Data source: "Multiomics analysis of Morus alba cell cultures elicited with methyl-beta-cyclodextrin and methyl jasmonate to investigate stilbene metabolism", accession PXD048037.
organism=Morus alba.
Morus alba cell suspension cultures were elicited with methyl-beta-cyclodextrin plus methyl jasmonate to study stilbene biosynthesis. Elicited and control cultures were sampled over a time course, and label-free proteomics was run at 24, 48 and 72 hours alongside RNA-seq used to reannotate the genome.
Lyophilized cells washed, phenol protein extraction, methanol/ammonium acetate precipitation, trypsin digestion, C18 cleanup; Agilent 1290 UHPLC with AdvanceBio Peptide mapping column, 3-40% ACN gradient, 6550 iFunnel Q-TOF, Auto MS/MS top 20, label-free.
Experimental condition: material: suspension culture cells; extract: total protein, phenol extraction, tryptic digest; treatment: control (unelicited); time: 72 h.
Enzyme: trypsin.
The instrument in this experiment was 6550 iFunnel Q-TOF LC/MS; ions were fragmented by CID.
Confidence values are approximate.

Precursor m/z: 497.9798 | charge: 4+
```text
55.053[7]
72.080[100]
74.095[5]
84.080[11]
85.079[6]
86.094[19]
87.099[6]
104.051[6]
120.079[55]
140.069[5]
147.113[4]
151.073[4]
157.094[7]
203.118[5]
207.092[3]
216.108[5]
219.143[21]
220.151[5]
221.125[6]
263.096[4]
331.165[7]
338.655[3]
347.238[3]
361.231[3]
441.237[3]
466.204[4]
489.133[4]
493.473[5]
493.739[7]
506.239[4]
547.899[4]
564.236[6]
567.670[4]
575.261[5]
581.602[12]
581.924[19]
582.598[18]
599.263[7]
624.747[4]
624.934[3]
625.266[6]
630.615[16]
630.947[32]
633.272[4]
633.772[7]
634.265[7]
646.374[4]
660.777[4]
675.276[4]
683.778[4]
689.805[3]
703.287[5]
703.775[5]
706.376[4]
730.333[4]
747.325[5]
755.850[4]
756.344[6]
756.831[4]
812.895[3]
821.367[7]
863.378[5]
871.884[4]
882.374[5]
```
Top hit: unassigned